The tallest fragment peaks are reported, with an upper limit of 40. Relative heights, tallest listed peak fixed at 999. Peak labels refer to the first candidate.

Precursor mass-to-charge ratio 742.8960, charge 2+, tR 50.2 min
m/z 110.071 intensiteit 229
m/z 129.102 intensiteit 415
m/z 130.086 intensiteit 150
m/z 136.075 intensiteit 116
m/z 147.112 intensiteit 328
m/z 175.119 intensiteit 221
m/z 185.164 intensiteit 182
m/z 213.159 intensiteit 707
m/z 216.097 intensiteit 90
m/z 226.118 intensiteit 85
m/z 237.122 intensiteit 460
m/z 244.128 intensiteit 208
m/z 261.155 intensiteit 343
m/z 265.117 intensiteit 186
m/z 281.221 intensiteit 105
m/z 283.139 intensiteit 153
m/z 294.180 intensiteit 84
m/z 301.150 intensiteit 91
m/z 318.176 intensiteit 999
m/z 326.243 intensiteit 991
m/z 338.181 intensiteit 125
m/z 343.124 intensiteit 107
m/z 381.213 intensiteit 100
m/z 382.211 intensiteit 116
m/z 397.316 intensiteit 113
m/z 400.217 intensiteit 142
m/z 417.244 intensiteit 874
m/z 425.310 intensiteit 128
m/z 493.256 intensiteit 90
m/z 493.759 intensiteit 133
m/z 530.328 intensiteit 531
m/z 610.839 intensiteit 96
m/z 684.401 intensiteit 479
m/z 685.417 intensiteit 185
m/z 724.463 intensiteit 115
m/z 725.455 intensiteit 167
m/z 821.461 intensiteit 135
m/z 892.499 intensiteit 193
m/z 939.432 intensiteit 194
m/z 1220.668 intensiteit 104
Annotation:
- y1, 147.112
- y6, 684.401
- y7, 821.461
- y8, 892.499
- y11, 1220.668
- y11++, 610.839
- b2, 265.117
- y1-H2O, 129.102
- y1-NH3, 130.086
- a2, 237.122
- internal-SQLA, 400.217
- imm(H), 110.071
- imm(Y), 136.075
Likeliest peptide: TYSQLAHPIQQAK
Match probability: 90%
Modifications: none
Monoisotopic mass: 1483.7783 Da
Intensity explained: 30%
Backbone bonds with an ion: 5 of 12
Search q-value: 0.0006
Precursor neutral mass: 1483.777 Da
Termini: one end was not made by the enzyme

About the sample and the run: The sample was sourced from Mus musculus. Digestion was done with trypsin. The spectra come from Q Exactive Plus, and fragmentation was by HCD.